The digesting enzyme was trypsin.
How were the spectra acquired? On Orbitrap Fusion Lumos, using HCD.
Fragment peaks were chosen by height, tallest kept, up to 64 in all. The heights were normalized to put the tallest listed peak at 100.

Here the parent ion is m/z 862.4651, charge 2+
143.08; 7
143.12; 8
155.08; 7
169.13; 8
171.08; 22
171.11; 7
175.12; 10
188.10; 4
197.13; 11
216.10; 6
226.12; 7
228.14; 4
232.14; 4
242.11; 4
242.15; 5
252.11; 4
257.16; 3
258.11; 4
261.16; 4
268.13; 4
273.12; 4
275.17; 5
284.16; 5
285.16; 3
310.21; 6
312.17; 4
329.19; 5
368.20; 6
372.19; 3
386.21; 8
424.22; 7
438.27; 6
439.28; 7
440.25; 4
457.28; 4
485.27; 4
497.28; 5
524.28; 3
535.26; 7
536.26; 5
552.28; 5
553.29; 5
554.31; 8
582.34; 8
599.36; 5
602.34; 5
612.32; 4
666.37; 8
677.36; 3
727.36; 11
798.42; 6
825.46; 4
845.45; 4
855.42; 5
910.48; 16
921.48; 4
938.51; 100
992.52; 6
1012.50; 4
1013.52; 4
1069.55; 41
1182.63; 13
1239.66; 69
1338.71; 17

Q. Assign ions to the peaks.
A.
m/z 175.12: y1
m/z 329.19: y3
m/z 582.34: y6
m/z 825.46: y9
m/z 938.51: y10
m/z 1069.55: y11
m/z 1182.63: y12
m/z 1239.66: y13
m/z 1338.71: y14
m/z 171.11: b2
m/z 386.21: b4
m/z 485.27: b5
m/z 312.17: y3-NH3
m/z 921.48: y10-NH3
m/z 368.20: b4-H2O
m/z 524.28: b6-H2O
m/z 143.12: a2
m/z 457.28: a5
m/z 143.08: int P(ox)G-CO
m/z 155.08: int GP
m/z 169.13: int PV-CO
m/z 171.08: int P(ox)G
m/z 188.10: int SQ-CO
m/z 197.13: int PV
m/z 216.10: int SQ
m/z 228.14: int QV
m/z 258.11: int P(ox)GS
m/z 273.12: int GSQ
m/z 285.16: int QVG
m/z 372.19: int GSQV

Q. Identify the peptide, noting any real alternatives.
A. LGSQVGLMP(ox)GSVGPVGPR, probability 99%